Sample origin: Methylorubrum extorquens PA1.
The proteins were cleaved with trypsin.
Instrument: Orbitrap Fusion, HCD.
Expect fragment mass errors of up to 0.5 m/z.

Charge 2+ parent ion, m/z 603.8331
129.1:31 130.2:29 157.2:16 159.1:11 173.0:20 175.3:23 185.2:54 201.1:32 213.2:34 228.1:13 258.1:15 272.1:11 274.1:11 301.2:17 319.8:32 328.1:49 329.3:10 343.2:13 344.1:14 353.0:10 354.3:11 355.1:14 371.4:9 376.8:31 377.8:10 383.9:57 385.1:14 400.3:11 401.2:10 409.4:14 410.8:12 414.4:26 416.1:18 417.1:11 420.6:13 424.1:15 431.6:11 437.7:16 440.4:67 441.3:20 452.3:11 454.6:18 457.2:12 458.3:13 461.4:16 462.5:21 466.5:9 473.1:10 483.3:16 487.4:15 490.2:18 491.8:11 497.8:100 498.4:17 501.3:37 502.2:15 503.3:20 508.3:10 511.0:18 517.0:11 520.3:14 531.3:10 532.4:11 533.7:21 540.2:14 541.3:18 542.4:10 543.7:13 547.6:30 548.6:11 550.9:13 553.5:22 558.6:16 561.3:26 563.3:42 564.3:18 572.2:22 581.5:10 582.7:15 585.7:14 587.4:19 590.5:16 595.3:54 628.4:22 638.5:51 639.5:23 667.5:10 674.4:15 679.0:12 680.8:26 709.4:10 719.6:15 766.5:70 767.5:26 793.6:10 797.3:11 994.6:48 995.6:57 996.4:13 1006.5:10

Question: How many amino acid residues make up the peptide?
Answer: Residues: 12.

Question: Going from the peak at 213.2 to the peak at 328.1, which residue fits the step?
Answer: It works out to 114.9, which fits aspartate (D) (residue mass 115.0).

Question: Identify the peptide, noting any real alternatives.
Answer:
1) LVDIGAHSAPAR - 99%

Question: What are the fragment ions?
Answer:
| m/z | ion |
|---|---|
| 157.2 | y1-H2O |
| 175.3 | y1 |
| 185.2 | a2 |
| 213.2 | b2 |
| 319.8 | y6++ |
| 328.1 | b3 |
| 343.2 | y3 |
| 383.9 | y8++ |
| 414.4 | y4 |
| 440.4 | y9++ |
| 497.8 | y10++ |
| 498.4 | b5 |
| 501.3 | y5 |
| 502.2 | y5 isotope |
| 595.3 | precursor-H2O++ |
| 638.5 | y6 |
| 639.5 | y6 isotope |
| 709.4 | y7 |
| 766.5 | y8 |
| 767.5 | y8 isotope |
| 793.6 | b8 |
| 994.6 | y10 |

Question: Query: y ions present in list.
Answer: y1, y3, y4, y5, y6, y7, y8, y9 and y10.